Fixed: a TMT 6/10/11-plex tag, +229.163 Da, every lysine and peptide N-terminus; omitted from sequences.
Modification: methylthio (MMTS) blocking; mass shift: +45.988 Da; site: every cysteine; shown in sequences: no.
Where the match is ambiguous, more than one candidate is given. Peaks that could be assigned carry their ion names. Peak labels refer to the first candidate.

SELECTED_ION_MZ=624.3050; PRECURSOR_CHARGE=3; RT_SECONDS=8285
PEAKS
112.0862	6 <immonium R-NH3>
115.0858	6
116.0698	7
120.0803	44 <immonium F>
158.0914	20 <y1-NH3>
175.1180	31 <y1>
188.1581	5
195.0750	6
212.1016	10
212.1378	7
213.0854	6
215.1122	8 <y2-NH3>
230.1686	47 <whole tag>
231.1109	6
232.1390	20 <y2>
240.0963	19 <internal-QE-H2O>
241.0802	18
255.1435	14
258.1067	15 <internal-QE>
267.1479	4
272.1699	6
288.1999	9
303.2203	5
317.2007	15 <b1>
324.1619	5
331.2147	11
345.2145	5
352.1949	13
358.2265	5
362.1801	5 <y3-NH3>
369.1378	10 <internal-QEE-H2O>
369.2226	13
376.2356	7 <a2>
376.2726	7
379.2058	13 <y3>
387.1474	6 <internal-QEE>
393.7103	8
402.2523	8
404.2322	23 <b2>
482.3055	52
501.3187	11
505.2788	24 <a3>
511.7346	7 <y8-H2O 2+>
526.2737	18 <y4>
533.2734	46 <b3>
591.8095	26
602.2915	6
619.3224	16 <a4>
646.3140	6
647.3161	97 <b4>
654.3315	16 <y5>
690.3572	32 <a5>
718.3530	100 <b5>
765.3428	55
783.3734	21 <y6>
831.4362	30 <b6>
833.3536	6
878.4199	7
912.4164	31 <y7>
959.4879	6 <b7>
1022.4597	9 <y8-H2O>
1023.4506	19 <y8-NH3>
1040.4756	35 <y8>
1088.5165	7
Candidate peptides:
1) SSENAIQEEQFFGR [99%]
Calculated monoisotopic mass: 1869.9060 Da; Precursor mass error: -6.8 ppm; Explained intensity: 69%; Backbone bonds with an ion: 13 of 13; Residues whose order the peaks leave open: none
Probable second peptide in the scan: TAVCDIPPR [z=2] - y2 272.1699, y3 369.2226, b2 402.2523, y4 482.3055, b3 501.3187, b5 765.3428

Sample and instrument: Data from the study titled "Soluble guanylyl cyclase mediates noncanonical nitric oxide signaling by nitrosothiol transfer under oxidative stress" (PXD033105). The study's record names Mus musculus and Rattus norvegicus. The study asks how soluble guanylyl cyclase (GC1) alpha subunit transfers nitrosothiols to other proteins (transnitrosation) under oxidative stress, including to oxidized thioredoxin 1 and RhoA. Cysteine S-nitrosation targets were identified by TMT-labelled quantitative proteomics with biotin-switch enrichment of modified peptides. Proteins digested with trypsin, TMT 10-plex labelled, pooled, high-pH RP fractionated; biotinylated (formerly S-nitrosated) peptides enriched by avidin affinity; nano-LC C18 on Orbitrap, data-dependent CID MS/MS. The peptides come from proteins digested with trypsin. The instrument was Q Exactive HF.